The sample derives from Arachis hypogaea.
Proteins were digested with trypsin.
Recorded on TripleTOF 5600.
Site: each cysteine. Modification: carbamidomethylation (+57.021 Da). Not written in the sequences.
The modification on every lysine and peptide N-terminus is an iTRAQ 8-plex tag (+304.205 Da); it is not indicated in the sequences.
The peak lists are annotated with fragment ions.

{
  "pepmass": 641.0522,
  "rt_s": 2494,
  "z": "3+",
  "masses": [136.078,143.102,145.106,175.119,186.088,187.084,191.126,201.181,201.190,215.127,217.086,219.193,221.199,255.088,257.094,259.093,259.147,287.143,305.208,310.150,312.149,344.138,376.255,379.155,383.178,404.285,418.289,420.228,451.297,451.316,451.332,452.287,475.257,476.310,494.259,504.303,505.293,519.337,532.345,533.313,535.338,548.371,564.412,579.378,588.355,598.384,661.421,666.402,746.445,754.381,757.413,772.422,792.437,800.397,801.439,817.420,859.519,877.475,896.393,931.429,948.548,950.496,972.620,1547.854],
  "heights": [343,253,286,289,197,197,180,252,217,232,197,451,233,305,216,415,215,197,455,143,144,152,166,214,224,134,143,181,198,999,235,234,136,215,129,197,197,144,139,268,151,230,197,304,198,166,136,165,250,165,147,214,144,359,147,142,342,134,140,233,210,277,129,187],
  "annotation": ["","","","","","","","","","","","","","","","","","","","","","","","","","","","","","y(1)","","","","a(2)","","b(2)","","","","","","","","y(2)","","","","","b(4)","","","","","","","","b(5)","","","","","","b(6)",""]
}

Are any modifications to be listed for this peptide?
None.

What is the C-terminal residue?
The residue is lysine (K).

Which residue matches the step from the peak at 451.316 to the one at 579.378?
Between the peaks lies a gap of 128.062, matching glutamine (Q), for which the residue mass is 128.059.

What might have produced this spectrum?
  QALELIQELQK, probability 98%

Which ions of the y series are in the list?
y1 and y2.